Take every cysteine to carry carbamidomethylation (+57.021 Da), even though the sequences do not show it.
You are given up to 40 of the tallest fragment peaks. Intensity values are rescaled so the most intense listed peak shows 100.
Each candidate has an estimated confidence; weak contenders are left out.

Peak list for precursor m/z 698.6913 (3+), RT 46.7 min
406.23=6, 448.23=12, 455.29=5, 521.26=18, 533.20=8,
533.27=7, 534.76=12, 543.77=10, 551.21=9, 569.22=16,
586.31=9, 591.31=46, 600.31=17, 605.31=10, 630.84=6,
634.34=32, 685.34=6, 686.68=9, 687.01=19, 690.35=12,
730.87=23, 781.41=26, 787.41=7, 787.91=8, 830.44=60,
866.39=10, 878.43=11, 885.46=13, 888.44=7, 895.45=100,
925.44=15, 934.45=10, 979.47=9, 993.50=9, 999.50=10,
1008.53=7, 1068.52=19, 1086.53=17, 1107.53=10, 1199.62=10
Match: LLEVDDSLNSINFIDSTAK
Posterior probability: 0.99
Not ruled out: -
Error: -0.4 ppm
Explained intensity: 50%
Bond coverage: 11 of 18
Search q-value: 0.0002
Neutral mass: 2093.052 Da
Termini: one end was not made by the enzyme
Residues the ladder does not order: E3-V4, S7-L8, S16-K19
Fragment assignments:
ion	m/z
y4	406.23
y5	521.26
y6	634.34
y7	781.41
y8	895.45
y8^2+	448.23
y9	1008.53
y11^2+	605.31
y17^2+	934.45
b4	455.29
b6	685.34
b8	885.46
b9	999.50
b10	1086.53
b11	1199.62
y8-17	878.43
y17-18^2+	925.44
b10-18	1068.52

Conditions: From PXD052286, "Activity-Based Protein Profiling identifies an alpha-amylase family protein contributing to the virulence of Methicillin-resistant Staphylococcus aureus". organism=Staphylococcus aureus. Experimental condition: strain: USA300 JE2; material: cells; medium: tryptic soy agar with 100 mM MgCl2; time: 24 h growth; extract: streptavidin enrichment of probe-labelled proteins. Enzyme: trypsin. Fragmentation: CID; instrument: LTQ Orbitrap.